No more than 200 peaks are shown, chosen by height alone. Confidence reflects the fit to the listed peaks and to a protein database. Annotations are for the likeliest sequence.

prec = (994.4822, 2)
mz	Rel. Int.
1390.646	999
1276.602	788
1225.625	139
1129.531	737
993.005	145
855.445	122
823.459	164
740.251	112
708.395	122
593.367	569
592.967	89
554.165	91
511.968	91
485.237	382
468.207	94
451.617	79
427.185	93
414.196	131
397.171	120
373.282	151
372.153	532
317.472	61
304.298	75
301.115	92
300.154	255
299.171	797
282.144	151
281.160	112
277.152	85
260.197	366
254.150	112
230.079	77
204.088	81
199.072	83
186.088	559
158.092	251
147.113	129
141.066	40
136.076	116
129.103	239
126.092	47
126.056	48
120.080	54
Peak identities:
147.113,y1
260.197,y2
373.282,y3
593.367,y5
708.395,y6
1129.531,y9
1276.602,y10
1390.646,y11
186.088,b2
299.171,b3
414.196,b4
485.237,b5
129.103,y1-H2O
281.160,b3-H2O
282.144,b3-NH3
397.171,b4-NH3
468.207,b5-NH3
158.092,a2
300.154,internal AID
120.080,imm F
136.076,imm Y
Leading candidate: NAIDALNFC[Carbamidomethyl]NFDGYILK (prob. 0.99)
Mods: carbamidomethylation on C9
Formula: C90H134N22O27S
Matched intensity: 74%
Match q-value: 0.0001
Order taken from the database: N1-A2, C9-F11, G13-Y14

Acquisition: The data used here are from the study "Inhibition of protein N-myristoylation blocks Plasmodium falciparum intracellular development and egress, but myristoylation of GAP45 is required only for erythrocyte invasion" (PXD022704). The sample was sourced from Plasmodium falciparum 3D7. Recorded for this sample: strain: 3D7; material: schizont-stage parasites (saponin-lysed infected erythrocytes); treatment: vehicle (DMSO); time: 11 hours labelling, 34 to 45 hours post-invasion; medium: RPMI 1640 with Albumax II; extract: YnMyr-labelled proteins, neutravidin enriched. Protease for the digest: trypsin. The data come from Q Exactive.